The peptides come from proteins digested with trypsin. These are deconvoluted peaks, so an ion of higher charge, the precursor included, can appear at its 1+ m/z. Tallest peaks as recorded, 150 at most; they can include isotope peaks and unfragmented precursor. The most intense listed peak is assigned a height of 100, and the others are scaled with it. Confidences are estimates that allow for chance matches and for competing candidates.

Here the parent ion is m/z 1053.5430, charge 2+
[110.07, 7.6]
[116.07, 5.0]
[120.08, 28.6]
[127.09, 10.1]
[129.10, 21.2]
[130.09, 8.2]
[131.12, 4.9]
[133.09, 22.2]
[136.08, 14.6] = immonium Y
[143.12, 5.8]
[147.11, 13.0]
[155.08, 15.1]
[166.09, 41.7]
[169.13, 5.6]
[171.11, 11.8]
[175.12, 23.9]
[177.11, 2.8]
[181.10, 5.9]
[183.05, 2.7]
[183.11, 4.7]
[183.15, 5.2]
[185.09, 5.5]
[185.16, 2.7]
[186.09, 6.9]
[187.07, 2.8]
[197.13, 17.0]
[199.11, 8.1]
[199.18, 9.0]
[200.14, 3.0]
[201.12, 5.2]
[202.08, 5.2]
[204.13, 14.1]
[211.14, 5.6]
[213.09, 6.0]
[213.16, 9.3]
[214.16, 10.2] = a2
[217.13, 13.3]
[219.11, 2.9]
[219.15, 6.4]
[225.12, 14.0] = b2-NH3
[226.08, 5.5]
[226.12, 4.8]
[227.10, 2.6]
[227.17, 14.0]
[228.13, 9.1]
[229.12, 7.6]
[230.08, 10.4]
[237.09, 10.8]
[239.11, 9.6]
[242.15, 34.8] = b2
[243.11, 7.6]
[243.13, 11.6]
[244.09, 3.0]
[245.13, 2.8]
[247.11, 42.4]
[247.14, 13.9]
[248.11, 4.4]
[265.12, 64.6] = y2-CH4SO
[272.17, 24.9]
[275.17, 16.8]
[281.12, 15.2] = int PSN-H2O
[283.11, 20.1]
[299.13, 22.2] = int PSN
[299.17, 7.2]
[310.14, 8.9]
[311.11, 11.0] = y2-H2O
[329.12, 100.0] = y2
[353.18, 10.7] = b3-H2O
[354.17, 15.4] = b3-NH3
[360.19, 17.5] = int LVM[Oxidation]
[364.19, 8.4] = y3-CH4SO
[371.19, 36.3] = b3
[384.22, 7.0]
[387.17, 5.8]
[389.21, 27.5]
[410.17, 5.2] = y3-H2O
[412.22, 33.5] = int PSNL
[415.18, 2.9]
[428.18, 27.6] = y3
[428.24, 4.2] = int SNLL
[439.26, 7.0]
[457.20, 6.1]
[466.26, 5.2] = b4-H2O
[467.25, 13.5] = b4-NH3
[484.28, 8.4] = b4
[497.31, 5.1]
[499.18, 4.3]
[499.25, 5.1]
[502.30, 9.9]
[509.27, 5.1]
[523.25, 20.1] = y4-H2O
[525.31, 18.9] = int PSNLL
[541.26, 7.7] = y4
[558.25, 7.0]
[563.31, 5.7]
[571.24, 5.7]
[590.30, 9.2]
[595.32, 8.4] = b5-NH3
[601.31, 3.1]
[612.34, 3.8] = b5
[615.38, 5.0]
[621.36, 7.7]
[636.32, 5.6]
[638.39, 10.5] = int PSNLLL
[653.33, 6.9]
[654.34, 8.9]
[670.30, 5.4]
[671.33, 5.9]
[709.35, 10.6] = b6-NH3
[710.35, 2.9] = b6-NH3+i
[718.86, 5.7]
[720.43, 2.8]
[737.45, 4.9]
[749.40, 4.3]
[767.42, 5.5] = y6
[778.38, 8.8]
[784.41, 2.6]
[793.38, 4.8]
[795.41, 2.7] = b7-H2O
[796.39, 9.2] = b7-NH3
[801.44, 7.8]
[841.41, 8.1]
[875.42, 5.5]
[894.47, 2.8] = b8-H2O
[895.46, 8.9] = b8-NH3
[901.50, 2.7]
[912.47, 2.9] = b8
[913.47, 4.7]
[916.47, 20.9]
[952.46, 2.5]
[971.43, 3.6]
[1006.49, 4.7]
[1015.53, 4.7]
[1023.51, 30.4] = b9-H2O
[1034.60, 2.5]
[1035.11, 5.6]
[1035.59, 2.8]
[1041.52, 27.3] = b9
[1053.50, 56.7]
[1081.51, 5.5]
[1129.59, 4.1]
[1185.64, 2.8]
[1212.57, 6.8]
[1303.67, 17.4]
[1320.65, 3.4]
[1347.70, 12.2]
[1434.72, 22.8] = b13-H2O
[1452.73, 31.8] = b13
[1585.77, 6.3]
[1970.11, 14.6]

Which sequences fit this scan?
QLELQNSVEPSNLLLVM[Oxidation]Y, probability 0.99

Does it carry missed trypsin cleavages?
No site was missed.

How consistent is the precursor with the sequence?
The deviation from the calculated m/z of 1053.5430 is 0.0 ppm.

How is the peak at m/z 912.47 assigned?
The signal at m/z 912.47 corresponds to b8, namely the first 8 residues (QLELQNSV), charge 1+.